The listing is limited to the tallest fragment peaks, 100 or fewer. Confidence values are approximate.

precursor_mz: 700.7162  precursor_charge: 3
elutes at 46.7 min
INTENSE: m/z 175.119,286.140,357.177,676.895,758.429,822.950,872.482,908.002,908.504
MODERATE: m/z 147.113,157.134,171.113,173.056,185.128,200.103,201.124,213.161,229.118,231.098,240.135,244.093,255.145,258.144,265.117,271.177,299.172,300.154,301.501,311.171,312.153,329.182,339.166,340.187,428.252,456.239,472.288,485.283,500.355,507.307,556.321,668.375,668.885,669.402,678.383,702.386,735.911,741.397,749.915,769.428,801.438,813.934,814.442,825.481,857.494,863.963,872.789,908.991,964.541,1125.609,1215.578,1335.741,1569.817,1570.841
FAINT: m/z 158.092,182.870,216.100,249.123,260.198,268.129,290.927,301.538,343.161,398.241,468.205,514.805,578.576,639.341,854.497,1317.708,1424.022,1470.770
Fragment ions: y1 +R = 175.119, y6 = 758.429, y7 +V = 857.494, y8^2+ +R = 507.307, y11^2+ +PLE = 676.895, y13^2+ +EY = 822.950, y14^2+ +V = 872.482, y15^2+ +A = 908.002, y16^2+ +L = 964.541, b2 +GD = 173.056, b3 +L = 286.140, b4 +A = 357.177, b5 +V = 456.239, y1-17 = 158.092, y9-17 = 1125.609, y11-17 = 1335.741, y11-17^2+ = 668.375, y12-17^2+ = 749.915, y13-18^2+ = 813.934, y13-17^2+ = 814.442, y14-17^2+ = 863.963, b3-18 = 268.129, b4-18 = 339.166, a3 = 258.144, a4 = 329.182, a5 = 428.252, internal LA-28 = 157.134, internal AV = 171.113, internal LA = 185.128, internal DL-28 = 201.124, internal DL = 229.118, internal DLA = 300.154, internal PLE = 340.187, y15^2+ isotope = 908.504
Ranking: {"GDLAVEYPLERVPMVQKR": 0.99}
Modifications: none
Formula: C93H154N26O27S
Monoisotopic mass: 2099.1197 Da
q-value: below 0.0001
Protein match: Pyruvate kinase (pyk, A0ABY6IF33)
Protein's organism: Streptomyces peucetius
Residues whose order the peaks leave open: G1-D2, E6-Y7, P8-E10, P13-K17

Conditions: Source species: Streptomyces peucetius subsp. caesius. The protease used was trypsin. Spectra were acquired by HCD fragmentation; the instrument was Q Exactive HF.